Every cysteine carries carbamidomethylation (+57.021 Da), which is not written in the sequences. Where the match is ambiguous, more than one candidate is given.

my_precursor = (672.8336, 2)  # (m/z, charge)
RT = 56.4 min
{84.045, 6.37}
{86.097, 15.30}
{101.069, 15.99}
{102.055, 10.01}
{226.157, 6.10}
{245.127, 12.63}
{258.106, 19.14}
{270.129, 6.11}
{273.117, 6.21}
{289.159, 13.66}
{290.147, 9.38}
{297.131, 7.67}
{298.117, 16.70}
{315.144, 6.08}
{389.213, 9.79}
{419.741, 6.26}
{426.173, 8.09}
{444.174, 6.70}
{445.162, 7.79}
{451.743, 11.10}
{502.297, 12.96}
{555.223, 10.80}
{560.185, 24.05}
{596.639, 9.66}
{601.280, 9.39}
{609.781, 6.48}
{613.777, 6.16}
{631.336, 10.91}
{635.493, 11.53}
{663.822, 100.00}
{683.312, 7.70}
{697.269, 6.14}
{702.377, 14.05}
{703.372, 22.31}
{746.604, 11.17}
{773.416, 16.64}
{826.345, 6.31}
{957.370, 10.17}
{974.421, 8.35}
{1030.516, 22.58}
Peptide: QWEQAAELVDR, very high, 99%
Calculated monoisotopic mass: 1343.6470 Da; Precursor error: +4.2 ppm; Share of listed intensity explained: 61%; Bonds covered: 7 of 10; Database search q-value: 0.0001; Organism: Haloferax mediterranei
Identified fragments: 663.822 prec-H2O++; 1030.516 y9; 258.106 internal EQ; 298.117 b2-NH3; 773.416 y7; 101.069 a1; 86.097 L/I immonium; 702.377 y6; 502.297 y4; 631.336 y5; 555.223 b4-NH3; 102.055 E immonium; 389.213 y3; 290.147 y2; 426.173 b3-H2O; 297.131 b2-H2O; 84.045 E-H2O immonium; 826.345 b7-NH3; 273.117 y2-NH3; 315.144 b2

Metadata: Organism: Haloferax mediterranei ATCC 33500. The sample: strain: R-4 (ATCC 33500); material: membrane fraction (detergent micelles); genotype: wild type; treatment: anaerobic with 50 mM nitrate (denitrifying); time: 6 days anaerobic incubation; medium: 20% salt water with 0.5% yeast extract; extract: Triton X-100 solubilised membrane proteins; method: reversed-phase peptide LC, positive ESI QTOF, Auto MS/MS. Digestion of the proteins employed trypsin. The data were collected using CID fragmentation.